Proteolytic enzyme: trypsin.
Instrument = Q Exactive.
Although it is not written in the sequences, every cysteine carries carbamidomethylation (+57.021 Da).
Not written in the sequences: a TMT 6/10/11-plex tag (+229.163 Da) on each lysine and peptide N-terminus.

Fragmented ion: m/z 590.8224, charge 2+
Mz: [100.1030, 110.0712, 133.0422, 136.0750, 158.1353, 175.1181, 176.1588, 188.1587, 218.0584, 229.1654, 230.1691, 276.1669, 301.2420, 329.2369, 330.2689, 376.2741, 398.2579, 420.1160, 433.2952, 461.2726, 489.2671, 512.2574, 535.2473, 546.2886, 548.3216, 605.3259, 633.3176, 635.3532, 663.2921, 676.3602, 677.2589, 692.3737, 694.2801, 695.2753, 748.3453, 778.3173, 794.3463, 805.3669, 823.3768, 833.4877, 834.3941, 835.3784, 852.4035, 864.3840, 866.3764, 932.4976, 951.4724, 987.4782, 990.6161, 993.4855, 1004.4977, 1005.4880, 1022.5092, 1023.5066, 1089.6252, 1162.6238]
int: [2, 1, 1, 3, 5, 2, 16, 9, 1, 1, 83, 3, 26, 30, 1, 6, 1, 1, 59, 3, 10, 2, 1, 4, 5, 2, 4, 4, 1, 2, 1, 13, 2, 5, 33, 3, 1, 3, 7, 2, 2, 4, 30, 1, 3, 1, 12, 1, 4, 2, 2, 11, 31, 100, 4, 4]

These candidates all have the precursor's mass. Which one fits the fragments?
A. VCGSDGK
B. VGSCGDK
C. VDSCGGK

Answer A: VCGSDGK.

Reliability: high
Interpreted peaks: 230.17 cleaved tag, 433.30 y2, 748.35 b5, 329.24 b1, 852.40 y6, 301.24 a1, 692.37 y5, 489.27 b2, 376.27 y1, 548.32 y3, 635.35 y4, 633.32 b4, 546.29 b3, 835.38 y6-NH3, 461.27 a2, 805.37 b6, 605.33 a4, 834.39 y6-H2O, 133.04 imm C(cam), 420.12 int CGSD, 218.06 int CG